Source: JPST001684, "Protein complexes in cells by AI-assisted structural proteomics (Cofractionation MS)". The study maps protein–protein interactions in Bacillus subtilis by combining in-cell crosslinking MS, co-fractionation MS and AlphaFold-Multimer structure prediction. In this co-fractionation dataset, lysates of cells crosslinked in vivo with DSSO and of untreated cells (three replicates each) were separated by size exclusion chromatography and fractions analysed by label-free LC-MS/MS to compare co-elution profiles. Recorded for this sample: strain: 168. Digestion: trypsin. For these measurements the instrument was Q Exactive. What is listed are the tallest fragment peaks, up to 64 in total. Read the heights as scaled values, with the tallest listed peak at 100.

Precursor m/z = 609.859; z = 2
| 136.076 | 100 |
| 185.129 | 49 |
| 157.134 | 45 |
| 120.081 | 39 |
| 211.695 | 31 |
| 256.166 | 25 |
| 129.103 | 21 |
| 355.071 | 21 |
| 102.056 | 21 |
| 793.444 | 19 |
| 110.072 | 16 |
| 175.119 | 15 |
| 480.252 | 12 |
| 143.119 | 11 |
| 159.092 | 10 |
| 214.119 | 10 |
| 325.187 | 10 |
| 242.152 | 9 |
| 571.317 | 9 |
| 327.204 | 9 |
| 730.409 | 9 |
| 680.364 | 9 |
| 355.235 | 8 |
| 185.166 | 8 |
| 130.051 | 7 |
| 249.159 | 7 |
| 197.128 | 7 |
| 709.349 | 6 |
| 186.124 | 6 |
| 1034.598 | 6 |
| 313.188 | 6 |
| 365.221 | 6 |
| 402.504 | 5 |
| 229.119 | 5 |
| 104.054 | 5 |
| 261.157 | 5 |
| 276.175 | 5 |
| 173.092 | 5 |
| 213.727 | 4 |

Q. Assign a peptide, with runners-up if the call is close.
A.
1. LAAAVLSIN(+0.98)AFK (0.98)

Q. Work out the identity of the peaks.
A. [(185.129, "b2"), (157.134, "a2"), (120.081, "immonium F"), (256.166, "b3"), (129.103, "y1-H2O"), (793.444, "y7"), (480.252, "y4"), (214.119, "internal AAA"), (242.152, "internal AAV"), (327.204, "b4"), (680.364, "y6"), (355.235, "internal AAVL"), (1034.598, "y10"), (313.188, "internal AAAV"), (365.221, "y3")]